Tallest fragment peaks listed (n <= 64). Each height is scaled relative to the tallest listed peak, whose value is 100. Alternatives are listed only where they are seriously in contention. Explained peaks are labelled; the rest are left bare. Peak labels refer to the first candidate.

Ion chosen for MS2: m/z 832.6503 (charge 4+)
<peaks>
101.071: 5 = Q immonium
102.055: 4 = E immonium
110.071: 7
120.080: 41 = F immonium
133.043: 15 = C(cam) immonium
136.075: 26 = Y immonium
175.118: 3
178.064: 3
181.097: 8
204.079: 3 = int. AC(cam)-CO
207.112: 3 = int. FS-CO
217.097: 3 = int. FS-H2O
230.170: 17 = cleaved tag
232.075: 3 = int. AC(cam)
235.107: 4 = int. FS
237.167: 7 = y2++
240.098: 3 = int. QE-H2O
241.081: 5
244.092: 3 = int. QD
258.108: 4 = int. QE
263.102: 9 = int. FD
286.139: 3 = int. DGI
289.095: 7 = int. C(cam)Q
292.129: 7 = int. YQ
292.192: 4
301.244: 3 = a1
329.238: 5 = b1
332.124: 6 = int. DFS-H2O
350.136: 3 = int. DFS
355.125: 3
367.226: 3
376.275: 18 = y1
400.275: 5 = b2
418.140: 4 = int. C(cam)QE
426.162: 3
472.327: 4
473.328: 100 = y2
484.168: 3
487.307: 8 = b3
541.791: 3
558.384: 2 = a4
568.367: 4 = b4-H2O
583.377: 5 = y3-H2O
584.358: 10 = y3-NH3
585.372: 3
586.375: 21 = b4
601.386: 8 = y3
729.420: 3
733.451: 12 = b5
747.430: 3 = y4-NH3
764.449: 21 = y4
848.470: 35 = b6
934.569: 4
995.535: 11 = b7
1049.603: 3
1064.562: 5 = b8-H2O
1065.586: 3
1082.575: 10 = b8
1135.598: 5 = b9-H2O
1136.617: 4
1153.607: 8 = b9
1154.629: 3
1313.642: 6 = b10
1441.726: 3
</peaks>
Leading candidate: (tmt)-VASVFDFSAC(cam)QEQDAC(cam)SFDGIYQPK(tmt) (prob. 0.99)
PTMs: a TMT 6/10/11-plex tag on the N-terminus, carbamidomethylation on C10, carbamidomethylation on C16 and a TMT 6/10/11-plex tag on K25
Molecular formula: C141[13C]8H221N33[15N]2O47S2
Theoretical neutral mass: 3326.5630 Da
Precursor error: +2.7 ppm
Intensity explained: 87%
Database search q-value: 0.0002
Protein: Ectonucleoside triphosphate diphosphohydrolase 3 (Entpd3, A0A0G2K5S7)
Location: 342-366

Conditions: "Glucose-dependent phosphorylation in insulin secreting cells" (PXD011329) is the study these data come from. Organism of origin: Rattus norvegicus. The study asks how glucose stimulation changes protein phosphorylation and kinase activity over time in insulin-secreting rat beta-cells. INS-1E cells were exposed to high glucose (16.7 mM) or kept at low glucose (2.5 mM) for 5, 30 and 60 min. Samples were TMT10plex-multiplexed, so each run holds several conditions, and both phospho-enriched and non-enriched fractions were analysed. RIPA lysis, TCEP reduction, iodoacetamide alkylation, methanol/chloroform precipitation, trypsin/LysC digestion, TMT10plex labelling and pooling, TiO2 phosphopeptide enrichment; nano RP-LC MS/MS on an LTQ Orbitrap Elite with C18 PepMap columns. Sample conditions: strain: INS-1E; material: cell lysate; medium: Krebs-Ringer bicarbonate HEPES buffer; extract: TiO2 phosphopeptide-enriched; multiplexed conditions: high glucose 16.7 mM and low glucose 2.5 mM at 5, 30 and 60 min. Proteolytic enzyme: trypsin. The spectra were recorded on LTQ Orbitrap Elite.